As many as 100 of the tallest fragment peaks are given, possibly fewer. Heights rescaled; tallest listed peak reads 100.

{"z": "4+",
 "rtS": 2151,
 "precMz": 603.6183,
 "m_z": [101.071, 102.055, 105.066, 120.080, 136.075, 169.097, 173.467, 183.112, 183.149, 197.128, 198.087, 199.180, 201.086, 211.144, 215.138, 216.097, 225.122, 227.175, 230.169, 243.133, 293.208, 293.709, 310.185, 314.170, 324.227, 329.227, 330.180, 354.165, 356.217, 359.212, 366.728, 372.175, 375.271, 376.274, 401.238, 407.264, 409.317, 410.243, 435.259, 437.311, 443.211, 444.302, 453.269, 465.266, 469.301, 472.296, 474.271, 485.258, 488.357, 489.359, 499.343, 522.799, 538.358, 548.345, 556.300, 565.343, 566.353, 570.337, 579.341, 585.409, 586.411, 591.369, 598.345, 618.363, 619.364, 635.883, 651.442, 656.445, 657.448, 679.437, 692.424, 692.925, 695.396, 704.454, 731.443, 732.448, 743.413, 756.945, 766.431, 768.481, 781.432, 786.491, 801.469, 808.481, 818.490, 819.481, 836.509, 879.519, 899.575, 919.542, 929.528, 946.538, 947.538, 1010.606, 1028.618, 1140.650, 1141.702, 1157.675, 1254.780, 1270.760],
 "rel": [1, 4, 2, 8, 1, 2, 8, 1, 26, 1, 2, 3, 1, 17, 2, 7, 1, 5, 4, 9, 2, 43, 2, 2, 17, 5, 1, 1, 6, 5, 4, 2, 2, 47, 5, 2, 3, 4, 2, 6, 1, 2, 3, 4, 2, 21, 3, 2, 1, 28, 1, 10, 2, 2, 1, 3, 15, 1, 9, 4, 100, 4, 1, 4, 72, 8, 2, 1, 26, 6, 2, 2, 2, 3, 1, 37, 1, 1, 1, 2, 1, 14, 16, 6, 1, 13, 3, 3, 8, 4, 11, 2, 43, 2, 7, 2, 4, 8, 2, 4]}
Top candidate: [TMT6plex]-EIFISQPILLELEAPIK[TMT6plex]
Chance of being right: 99%
Other possibilities: none
Chemical formula: C109[13C]8H193N21[15N]2O30
Mass error: -2.1 ppm
Share of listed intensity explained: 84%
Protein match: Serine/threonine-protein phosphatase (CTHT_0069360, G0SHA9)
Residues: 44-60
Observed mass: 2410.444 Da
Stretches of unproven order: P7-I8
Annotated peaks:
mz,ion
101.071,Q immonium
102.055,E immonium
120.080,F immonium
169.097,int AP
183.149,int PI-CO
198.087,int SQ-H2O
199.180,int IL-CO
201.086,int EA
211.144,int PI
215.138,int LE-CO
216.097,int SQ
225.122,int LE-H2O
227.175,int IL
230.169,intact tag
243.133,int LE
293.709,y3^2
314.170,int LEA
324.227,int PIL
329.227,y4^2
354.165,int ELE-H2O
356.217,int LLE
359.212,b1
372.175,int ELE
376.274,y1
437.311,int PILL
443.211,int ELEA
444.302,a2
469.301,int ILLE
472.296,b2
485.258,int LELE
489.359,y2
566.353,int PILLE
586.411,y3
591.369,a3
619.364,b3
657.448,y4
679.437,int PILLEL
704.454,a4
732.448,b4
768.481,y5-H2O
786.491,y5
801.469,b5-H2O
819.481,b5
899.575,y6
919.542,a6
929.528,b6-H2O
947.538,b6
1010.606,y7-H2O
1028.618,y7
1140.650,b8-NH3
1141.702,y8
1157.675,b8
1254.780,y9
1270.760,b9

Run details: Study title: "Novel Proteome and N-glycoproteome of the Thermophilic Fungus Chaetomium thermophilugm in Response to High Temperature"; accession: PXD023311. The sample was prepared from Thermochaetoides thermophila. Sample conditions: strain: CGMCC 3.17990; material: mycelium; medium: CCM medium; time: 3 days growth; temperature: 30, 50 and 55 °C mixed in one TMT set; fraction: 8. Proteins were subjected to digestion with trypsin. The peptide ions were fragmented by HCD; the mass spectrometer was Q Exactive Plus.